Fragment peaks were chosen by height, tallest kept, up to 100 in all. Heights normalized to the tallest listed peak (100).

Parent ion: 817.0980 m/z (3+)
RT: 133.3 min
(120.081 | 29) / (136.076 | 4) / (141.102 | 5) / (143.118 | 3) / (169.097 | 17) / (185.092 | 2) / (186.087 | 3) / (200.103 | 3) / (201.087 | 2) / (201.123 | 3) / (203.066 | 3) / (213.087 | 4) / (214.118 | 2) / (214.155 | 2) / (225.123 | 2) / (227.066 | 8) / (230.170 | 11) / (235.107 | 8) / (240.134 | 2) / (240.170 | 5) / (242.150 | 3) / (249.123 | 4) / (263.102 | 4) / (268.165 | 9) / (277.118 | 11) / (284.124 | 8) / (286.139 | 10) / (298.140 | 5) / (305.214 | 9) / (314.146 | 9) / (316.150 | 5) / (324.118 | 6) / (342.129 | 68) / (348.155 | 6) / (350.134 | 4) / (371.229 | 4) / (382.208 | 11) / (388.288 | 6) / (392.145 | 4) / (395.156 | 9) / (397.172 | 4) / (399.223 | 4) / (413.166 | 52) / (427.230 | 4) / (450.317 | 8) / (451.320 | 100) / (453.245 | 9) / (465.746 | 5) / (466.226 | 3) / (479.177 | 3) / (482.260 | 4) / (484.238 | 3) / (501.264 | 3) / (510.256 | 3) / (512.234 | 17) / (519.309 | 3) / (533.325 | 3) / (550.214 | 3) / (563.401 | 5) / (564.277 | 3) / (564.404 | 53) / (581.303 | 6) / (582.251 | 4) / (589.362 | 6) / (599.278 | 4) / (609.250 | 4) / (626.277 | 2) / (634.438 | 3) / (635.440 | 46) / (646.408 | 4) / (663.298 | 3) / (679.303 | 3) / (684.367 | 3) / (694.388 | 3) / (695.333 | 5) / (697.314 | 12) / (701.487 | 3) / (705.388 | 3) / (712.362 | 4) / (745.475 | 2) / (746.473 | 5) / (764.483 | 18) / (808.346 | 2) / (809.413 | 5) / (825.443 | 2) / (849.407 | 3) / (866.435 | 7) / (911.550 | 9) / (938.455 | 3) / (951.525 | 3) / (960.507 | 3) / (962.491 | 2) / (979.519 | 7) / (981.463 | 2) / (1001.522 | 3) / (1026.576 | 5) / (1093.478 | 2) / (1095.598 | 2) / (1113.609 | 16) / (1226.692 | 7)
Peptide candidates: {"(+42.01)-SDPAVNAQLDGIISDFEALK(+304.21)": 0.99}
PTMs: acetylation on the N-terminus and a TMTpro tag on K20 | Calculated monoisotopic mass: 2448.2709 Da | Mass error: +0.5 ppm | Matched intensity: 80% | Bonds covered: 14 of 19 | Source protein: Isoform 3 of Septin-9 (Septin9, Q80UG5-3) | Protein positions: 2-21 | Taxon: Mus musculus | Stretches of unproven order: S1-P3, Q8-L9, D10-I12
Peaks accounted for: imm F 120.081; internal-PA-CO 141.102; internal-PA 169.097; internal-DP-CO 185.092; internal-NA 186.087; internal-AQ 200.103; internal-EA 201.087; internal-IS 201.123; internal-SD 203.066; internal-DP 213.087; internal-VN 214.118; internal-QL-CO 214.155; b(2)-H2O 227.066; internal-DF-CO 235.107; internal-QL 242.150; internal-FE-CO 249.123; internal-DF 263.102; internal-PAV 268.165; internal-FE 277.118; internal-DPA 284.124; internal-LDG 286.139; internal-ISD-H2O 298.140; cleaved tag 305.214; internal-NAQ 314.146; internal-ISD 316.150; b(3)-H2O 324.118; b(3) 342.129; internal-FEA 348.155; internal-SDF 350.134; internal-GIIS 371.229; internal-PAVN 382.208; internal-DFE 392.145; b(4)-H2O 395.156; internal-LDGI 399.223; b(4) 413.166; internal-NAQL 427.230; y(1) 451.320; internal-PAVNA 453.245; internal-SDFE 479.177; a(5) 484.238; b(5) 512.234; y(2) 564.404; internal-PAVNAQ 581.303; b(6)-NH3 609.250; b(6) 626.277; y(3) 635.440; b(7)-H2O 679.303; b(7) 697.314; y(4)-H2O 746.473; y(4) 764.483; b(8)-NH3 808.346; y(5) 911.550; b(9) 938.455; y(6) 1026.576; b(11)-NH3 1093.478; y(7)-H2O 1095.598; y(7) 1113.609; y(8) 1226.692

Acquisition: In terms of species, the sample is from Mus musculus. The sample: material: chondrocytes; extract: total protein (unenriched); fraction: 06. Digestion enzyme: trypsin. Recorded on Orbitrap Fusion Lumos.